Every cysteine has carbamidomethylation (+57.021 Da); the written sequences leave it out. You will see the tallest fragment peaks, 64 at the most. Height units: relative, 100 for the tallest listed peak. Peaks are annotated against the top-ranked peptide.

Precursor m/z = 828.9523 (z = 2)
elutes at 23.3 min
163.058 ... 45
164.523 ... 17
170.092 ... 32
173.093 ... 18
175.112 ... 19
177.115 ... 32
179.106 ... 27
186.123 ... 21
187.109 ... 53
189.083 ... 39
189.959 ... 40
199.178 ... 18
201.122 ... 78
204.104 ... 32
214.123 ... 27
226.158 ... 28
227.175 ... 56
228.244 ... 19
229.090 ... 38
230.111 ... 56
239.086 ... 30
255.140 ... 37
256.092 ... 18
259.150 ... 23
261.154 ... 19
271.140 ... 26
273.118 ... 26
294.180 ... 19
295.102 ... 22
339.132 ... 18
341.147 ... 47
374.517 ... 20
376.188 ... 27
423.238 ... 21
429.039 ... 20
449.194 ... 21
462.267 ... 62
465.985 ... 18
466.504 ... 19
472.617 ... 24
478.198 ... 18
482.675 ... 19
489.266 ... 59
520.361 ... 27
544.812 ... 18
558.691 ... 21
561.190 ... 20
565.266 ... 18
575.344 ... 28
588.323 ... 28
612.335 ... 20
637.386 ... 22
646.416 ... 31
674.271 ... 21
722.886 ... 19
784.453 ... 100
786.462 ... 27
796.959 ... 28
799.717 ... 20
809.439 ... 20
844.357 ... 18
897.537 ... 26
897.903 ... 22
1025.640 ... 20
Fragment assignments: 261.154: y3, 376.188: y4, 489.266: y5, 588.323: y6, 784.453: y8, 897.537: y9, 1025.640: y10, 214.123: b2, 271.140: b3, 187.109: y2-NH3, 186.123: a2
Top candidate: VNGVDM(+15.99)KLPVVLDGGK (0.99)
PTMs: oxidation on M6
Chemical formula: C72H125N19O23S
Calculated monoisotopic mass: 1655.8916 Da
Share of listed intensity explained: 22%
Bond coverage: 9 of 15
Residues the ladder does not order: V1-N2, V4-M6, P9-V10, G14-K16

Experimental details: Conditions of this sample: treatment: no microcystin-LR. Enzymatic digestion was performed using trypsin.